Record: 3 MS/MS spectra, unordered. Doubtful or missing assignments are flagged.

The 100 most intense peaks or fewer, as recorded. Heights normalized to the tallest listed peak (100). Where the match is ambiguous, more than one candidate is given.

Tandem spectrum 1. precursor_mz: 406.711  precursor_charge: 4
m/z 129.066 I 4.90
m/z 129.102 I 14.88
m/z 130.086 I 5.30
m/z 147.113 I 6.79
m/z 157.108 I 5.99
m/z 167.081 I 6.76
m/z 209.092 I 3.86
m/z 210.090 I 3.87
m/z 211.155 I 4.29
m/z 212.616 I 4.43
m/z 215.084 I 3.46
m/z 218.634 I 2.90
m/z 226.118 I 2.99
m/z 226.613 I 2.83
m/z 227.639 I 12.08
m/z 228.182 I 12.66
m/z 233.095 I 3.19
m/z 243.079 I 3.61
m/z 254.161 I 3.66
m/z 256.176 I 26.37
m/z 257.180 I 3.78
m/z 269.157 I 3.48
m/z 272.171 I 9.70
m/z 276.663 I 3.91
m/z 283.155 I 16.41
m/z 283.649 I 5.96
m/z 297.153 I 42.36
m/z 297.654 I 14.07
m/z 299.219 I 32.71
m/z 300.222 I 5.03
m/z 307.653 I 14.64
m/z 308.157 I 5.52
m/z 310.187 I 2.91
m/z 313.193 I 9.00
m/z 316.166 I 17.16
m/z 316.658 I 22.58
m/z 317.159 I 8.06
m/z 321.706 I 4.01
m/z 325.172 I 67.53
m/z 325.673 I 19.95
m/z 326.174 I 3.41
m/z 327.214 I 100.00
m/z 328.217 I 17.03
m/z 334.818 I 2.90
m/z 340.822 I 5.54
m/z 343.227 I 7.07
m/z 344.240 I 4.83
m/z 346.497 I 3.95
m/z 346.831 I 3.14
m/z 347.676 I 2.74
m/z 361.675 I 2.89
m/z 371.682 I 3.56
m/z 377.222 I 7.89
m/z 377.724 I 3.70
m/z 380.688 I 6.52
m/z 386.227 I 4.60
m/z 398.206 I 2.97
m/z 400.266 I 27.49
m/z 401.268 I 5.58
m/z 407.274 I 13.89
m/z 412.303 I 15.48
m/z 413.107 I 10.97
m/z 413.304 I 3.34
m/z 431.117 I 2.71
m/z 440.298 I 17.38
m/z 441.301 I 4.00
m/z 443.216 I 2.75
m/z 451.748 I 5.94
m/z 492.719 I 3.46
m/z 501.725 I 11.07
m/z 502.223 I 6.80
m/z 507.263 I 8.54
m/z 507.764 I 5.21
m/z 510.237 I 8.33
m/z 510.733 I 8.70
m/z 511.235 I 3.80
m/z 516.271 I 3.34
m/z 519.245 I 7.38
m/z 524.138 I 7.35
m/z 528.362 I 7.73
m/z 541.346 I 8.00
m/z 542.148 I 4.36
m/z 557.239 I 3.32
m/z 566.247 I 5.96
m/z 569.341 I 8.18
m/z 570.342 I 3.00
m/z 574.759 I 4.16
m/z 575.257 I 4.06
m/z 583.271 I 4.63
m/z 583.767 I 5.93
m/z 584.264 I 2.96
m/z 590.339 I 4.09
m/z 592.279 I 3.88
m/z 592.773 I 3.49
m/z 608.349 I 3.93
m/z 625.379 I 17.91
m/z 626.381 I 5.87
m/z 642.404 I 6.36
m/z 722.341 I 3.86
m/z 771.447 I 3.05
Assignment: RVALEEMENKPRK and an aluminium ion in place of three protons (+23.958 Da), position not fixed by the fragments (90%)
Observed mass: 1622.815 Da
Matched peaks: y1 at 147.11 | y3 at 400.27 | y4 at 528.36 | y5 at 642.40 | y5++ at 321.71 | y6 at 771.45 | y6++ at 386.23 | y7++ at 451.75 | y8++ at 516.27 | y9++ at 592.77 | b2 at 256.18 | b3 at 327.21 | b4 at 440.30 | b5++ at 297.15 | b6 at 722.34 | b6++ at 361.68 | y1-H2O at 129.10 | y1-NH3 at 130.09 | y5-NH3 at 625.38 | y5-NH3++ at 313.19 | y6-H2O++ at 377.22 | y8-H2O++ at 507.26 | y9-H2O++ at 583.77 | b3-NH3 at 310.19 | a2 at 228.18 | a3 at 299.22 | a4 at 412.30 | int. PR at 254.16 | b2 isotope at 257.18 | b5++ isotope at 297.65 | a3 isotope at 300.22 | b3 isotope at 328.22 | y6-H2O++ isotope at 377.72 | y3 isotope at 401.27 | a4 isotope at 413.30 | b4 isotope at 441.30 | y8-H2O++ isotope at 507.76 | y9-H2O++ isotope at 584.26 | y5-NH3 isotope at 626.38

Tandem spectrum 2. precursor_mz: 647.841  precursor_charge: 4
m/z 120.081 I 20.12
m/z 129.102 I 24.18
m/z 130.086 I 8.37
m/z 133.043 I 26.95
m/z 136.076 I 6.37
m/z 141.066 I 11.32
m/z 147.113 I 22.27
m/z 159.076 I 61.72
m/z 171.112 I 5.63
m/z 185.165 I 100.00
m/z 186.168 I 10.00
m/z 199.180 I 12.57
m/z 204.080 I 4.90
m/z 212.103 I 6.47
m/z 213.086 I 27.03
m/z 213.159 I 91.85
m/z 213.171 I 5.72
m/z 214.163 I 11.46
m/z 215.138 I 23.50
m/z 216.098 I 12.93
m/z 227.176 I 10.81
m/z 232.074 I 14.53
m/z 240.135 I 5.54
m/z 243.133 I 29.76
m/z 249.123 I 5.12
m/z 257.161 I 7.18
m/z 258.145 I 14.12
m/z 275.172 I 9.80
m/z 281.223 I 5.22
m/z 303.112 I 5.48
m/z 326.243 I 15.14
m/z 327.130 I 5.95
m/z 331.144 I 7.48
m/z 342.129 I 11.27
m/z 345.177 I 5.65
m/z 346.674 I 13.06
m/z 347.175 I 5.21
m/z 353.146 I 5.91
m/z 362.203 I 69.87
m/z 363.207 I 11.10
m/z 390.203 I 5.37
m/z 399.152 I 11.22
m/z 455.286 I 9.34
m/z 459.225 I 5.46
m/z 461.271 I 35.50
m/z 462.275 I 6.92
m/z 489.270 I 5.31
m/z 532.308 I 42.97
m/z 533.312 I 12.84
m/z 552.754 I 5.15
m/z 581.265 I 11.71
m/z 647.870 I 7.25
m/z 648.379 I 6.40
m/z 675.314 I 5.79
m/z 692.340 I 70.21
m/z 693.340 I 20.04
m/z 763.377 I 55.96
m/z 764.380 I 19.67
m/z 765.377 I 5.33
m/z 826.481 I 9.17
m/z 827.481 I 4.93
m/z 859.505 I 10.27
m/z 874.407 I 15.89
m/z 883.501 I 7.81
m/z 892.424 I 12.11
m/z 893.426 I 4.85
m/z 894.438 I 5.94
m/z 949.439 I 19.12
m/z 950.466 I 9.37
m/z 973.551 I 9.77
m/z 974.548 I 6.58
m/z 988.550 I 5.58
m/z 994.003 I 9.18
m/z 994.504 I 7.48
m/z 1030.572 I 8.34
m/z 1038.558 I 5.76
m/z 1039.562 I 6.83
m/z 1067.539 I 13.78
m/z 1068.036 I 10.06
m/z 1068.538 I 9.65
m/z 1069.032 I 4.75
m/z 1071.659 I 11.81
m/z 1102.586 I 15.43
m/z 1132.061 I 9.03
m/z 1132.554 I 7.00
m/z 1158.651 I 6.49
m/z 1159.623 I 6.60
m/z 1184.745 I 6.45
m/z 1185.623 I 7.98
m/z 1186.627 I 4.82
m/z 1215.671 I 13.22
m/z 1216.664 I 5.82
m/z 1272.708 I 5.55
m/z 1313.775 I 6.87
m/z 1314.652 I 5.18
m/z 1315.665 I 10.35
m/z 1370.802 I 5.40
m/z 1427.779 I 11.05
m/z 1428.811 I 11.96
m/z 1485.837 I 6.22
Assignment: VLIEFSLLRLE[Carbamidomethyl]NPDEAC[Carbamidomethyl]AVSQK (60%) or VLIEFSLLRLENPD[Carbamidomethyl]EAC[Carbamidomethyl]AVSQK (10%)
Observed mass: 2587.335 Da
Matched peaks, assuming the first: y1 at 147.11 | y2 at 275.17 | y3 at 362.20 | y4 at 461.27 | y5 at 532.31 | y6 at 692.34 | y6++ at 346.67 | y7 at 763.38 | y8 at 892.42 | y10++ at 552.75 | y17++ at 994.00 | y18++ at 1067.54 | y19++ at 1132.06 | b2 at 213.16 | b3 at 326.24 | b4 at 455.29 | b9 at 1071.66 | b10 at 1184.75 | b11 at 1370.80 | y1-H2O at 129.10 | y1-NH3 at 130.09 | y2-H2O at 257.16 | y2-NH3 at 258.15 | y3-NH3 at 345.18 | y6-NH3 at 675.31 | y8-H2O at 874.41 | a2 at 185.17 | int. AV at 171.11 | int. LI-CO at 199.18 | int. AC[Carbamidomethyl]-CO at 204.08 | int. NP at 212.10 | int. PD at 213.09 | int. IE-CO at 215.14 | int. SQ at 216.10 | int. LI at 227.18 | int. AC[Carbamidomethyl] at 232.07 | int. IE at 243.13 | int. AC[Carbamidomethyl]A at 303.11 | int. NPD at 327.13 | int. C[Carbamidomethyl]AV at 331.14 | int. PDE at 342.13 | int. IEF at 390.20 | imm F at 120.08 | imm C(cam) at 133.04 | a2 isotope at 186.17 | b2 isotope at 214.16 | y6++ isotope at 347.18 | y3 isotope at 363.21 | y4 isotope at 462.28 | y5 isotope at 533.31 | y6 isotope at 693.34 | y7 isotope at 764.38 | y7 2nd isotope at 765.38 | y8 isotope at 893.43 | y17++ isotope at 994.50 | y18++ isotope at 1068.04 | y18++ 2nd isotope at 1068.54 | y18++ 3rd isotope at 1069.03 | y19++ isotope at 1132.55

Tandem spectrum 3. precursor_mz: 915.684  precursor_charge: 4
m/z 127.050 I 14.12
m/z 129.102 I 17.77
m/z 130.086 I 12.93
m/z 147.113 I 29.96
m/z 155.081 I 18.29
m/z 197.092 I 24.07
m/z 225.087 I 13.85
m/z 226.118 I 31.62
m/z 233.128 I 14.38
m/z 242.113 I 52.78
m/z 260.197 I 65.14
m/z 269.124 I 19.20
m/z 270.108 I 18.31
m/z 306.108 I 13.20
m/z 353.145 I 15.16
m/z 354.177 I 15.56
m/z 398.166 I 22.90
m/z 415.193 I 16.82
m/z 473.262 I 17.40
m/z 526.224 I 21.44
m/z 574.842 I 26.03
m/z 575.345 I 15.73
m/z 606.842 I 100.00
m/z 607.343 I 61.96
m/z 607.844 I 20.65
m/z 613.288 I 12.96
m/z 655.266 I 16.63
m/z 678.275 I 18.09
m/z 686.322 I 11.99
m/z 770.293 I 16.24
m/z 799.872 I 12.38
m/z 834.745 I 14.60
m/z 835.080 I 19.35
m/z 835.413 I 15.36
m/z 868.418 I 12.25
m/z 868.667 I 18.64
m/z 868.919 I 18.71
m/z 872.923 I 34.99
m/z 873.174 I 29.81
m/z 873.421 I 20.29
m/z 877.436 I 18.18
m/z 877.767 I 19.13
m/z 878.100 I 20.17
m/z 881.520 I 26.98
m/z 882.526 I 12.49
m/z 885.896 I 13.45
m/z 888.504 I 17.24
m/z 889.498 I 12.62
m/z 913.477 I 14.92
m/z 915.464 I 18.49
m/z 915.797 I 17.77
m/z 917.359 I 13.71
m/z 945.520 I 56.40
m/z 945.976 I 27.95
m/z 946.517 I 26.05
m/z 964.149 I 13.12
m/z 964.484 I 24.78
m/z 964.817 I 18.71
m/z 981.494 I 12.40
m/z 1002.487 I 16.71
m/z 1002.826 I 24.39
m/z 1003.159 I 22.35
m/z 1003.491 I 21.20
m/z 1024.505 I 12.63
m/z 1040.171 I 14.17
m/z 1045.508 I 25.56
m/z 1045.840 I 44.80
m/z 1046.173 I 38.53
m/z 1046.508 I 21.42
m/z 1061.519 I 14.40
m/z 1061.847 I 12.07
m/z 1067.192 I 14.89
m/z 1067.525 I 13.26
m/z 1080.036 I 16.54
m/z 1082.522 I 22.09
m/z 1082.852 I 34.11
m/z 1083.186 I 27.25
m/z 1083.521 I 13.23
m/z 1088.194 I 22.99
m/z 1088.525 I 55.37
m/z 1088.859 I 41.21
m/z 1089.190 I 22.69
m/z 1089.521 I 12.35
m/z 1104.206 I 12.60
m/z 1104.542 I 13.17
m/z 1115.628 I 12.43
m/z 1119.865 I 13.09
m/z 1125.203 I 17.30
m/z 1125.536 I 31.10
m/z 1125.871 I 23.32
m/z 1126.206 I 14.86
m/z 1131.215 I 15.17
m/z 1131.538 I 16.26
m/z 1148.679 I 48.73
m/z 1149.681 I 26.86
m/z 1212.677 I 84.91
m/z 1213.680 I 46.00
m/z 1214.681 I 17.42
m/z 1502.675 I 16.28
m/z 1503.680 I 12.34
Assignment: [Carbamidomethyl]-DPQQEDFLQGRMPGNPYSSNEPGIGPLM[Oxidation]RDIK (70%)
Observed mass: 3658.707 Da
Matched peaks: y1 at 147.11 | y2 at 260.20 | y7 at 888.50 | y8 at 945.52 | y8++ at 473.26 | y10 at 1115.63 | y11 at 1212.68 | y11++ at 606.84 | y18++ at 1002.49 | y23+++ at 834.75 | y24+++ at 877.44 | y26+++ at 964.15 | y28+++ at 1045.51 | y29+++ at 1088.19 | b2 at 270.11 | b3 at 398.17 | b4 at 526.22 | b5 at 655.27 | b6 at 770.29 | b7 at 917.36 | b11++ at 686.32 | b12 at 1502.68 | b15++ at 885.90 | y1-H2O at 129.10 | y1-NH3 at 130.09 | y8-CH4SO at 881.52 | y11-CH4SO at 1148.68 | y11-CH4SO++ at 574.84 | a2 at 242.11 | int. PG at 155.08 | int. PQ at 226.12 | int. PGN at 269.12 | int. PQQ at 354.18 | int. PYSSNE at 678.28 | y11-CH4SO++ isotope at 575.35 | y11++ isotope at 607.34 | y11++ 2nd isotope at 607.84 | y23+++ isotope at 835.08 | y23+++ 2nd isotope at 835.41 | y24+++ isotope at 877.77 | y24+++ 2nd isotope at 878.10 | y8-CH4SO isotope at 882.53 | y8 isotope at 946.52 | y26+++ isotope at 964.48 | y26+++ 2nd isotope at 964.82 | y28+++ isotope at 1045.84 | y28+++ 2nd isotope at 1046.17 | y28+++ 3rd isotope at 1046.51 | y29+++ isotope at 1088.53 | y29+++ 2nd isotope at 1088.86 | y29+++ 3rd isotope at 1089.19 | y11-CH4SO isotope at 1149.68 | y11 isotope at 1213.68 | y11 2nd isotope at 1214.68 | b12 isotope at 1503.68

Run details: The peptides come from proteins digested with trypsin. Peptides were fragmented with HCD and the spectra were recorded on Orbitrap Exploris 480.